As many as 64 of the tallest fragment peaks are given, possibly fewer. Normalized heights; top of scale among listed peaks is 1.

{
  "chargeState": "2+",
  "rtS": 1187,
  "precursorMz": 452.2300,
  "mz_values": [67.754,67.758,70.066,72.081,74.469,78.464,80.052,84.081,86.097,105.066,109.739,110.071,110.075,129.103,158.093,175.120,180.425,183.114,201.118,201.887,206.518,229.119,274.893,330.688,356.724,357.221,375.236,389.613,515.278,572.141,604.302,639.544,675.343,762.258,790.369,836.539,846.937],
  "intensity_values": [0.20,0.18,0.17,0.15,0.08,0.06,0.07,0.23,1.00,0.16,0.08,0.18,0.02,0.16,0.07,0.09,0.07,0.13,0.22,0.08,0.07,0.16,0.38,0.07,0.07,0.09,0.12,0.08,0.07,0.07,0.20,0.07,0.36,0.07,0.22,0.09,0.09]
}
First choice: LDAGGDLSR (confidence 0.99)
Formula: C36H62N12O15
Calculated mass: 902.4458 Da
Precursor error: -0.3 ppm
Explained intensity: 41%
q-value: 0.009
Protein match: Kazal-type serine peptidase inhibitor domain 1 (Kazald1, F7FQ17)
Location: 110-118
Observed mass: 902.445 Da
Fragment assignments:
- y1 +R, 175.12
- y3 +LS, 375.24
- y6 +GGD, 604.30
- y7 +A, 675.34
- y8 +D, 790.37
- b2 +LD, 229.12
- y1-NH3, 158.09
- y3-H2O, 357.22
- L/I immonium, 86.10

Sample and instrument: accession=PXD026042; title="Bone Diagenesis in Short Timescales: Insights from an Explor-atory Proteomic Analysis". Species: Rattus rattus. Sample details: material: limb bone; extract: acid-insoluble guanidine hydrochloride extract. Enzyme used for proteolysis: trypsin. Acquisition instrument: Q Exactive HF.